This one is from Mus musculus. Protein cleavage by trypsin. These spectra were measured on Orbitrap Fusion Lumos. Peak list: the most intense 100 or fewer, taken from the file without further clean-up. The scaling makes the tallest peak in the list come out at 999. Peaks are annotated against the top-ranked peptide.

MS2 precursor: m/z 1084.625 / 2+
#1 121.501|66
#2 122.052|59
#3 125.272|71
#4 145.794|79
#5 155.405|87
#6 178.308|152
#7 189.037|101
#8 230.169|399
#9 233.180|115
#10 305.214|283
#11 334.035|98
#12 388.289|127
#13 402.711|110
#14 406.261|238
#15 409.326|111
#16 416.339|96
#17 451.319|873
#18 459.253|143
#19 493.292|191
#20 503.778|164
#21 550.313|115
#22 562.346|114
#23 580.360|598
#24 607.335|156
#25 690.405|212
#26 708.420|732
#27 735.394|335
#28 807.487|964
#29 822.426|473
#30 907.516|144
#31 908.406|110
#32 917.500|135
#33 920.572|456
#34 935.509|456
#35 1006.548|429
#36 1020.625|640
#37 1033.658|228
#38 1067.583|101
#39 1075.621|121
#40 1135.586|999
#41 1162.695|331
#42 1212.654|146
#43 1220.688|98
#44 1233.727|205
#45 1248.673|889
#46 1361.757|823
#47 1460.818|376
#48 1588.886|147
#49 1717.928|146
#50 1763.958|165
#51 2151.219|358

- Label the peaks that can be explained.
  y1 +K(tmtpro) (451.319) | y2 +E (580.360) | y3 +Q (708.420) | y4 +V (807.487) | y5 +I (920.572) | y6 +L (1033.658) | y7 +E (1162.695) | y8 +A (1233.727) | b1 +(tmtpro)-T (406.261) | b2 +S (493.292) | b3 +G (550.313) | b4 +G (607.335) | b5 +Q (735.394) | b6 +S (822.426) | b7 +L (935.509) | b8 +A (1006.548) | b9 +E (1135.586) | b10 +L (1248.673) | b11 +I (1361.757) | b12 +V (1460.818) | b13 +Q (1588.886) | b14 +E (1717.928) | y2-18 (562.346) | y3-18 (690.405) | b7-18 (917.500) | a7 (907.516) | precursor-18^2 (1075.621) | cleaved tag (305.214)

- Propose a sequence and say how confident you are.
  (tmtpro)-TSGGQSLAELIVQEK(tmtpro) 99%

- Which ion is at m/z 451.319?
  The ion y1 gives the peak at m/z 451.319; it corresponds to the last residue (K), charge 1+.